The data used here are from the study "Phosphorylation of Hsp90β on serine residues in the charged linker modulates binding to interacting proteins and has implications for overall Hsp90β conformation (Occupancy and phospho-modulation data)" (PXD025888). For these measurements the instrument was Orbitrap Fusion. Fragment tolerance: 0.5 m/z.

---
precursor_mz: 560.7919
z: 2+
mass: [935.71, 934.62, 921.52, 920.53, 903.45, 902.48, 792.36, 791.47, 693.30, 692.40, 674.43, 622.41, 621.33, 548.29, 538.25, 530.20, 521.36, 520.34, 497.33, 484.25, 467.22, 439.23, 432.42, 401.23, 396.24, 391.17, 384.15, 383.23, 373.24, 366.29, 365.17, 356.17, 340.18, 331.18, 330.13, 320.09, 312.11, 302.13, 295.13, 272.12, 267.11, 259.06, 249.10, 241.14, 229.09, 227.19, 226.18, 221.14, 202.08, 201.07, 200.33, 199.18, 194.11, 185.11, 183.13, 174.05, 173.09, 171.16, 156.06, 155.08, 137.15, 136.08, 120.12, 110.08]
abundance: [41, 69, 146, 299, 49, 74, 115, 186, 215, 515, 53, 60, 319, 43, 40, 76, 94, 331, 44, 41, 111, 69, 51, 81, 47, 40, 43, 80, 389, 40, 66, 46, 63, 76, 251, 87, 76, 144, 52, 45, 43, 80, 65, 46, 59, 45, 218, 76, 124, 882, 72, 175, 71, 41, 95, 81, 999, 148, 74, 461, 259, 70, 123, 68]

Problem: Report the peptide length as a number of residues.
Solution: Length: 10 residues.

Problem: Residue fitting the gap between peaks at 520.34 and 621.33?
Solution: A gap of 100.99 fits threonine (T), residue mass 101.05.

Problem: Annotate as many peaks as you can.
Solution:
  155.08 y1 +K[Label:13C(6)15N(2)]
  226.18 y2 +A
  373.24 y3 +F
  520.34 y4 +F
  621.33 y5 +T
  692.40 y6 +A
  791.47 y7 +V
  396.24 y7++
  920.53 y8 +E
  201.07 b2 +AE
  330.13 b3 +E
  137.15 y1-H2O
  356.17 y3-NH3
  674.43 y6-H2O
  902.48 y8-H2O
  183.13 b2-H2O
  312.11 b3-H2O
  173.09 a2
  302.13 a3
  401.23 a4
  120.12 imm F
  521.36 y4 13C
  622.41 y5 13C
  693.30 y6 13C
  792.36 y7 13C
  921.52 y8 13C

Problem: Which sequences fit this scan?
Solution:
1. AEEVATFFAK[Label:13C(6)15N(2)] 0.99

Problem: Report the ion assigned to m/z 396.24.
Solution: m/z 396.24 is labelled y7++, which refers to the last 7 residues (VATFFAK), charge 2+.

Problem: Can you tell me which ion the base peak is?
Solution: The m/z 173.09 peak is a2, meaning the first 2 residues (AE), charge 1+, minus CO.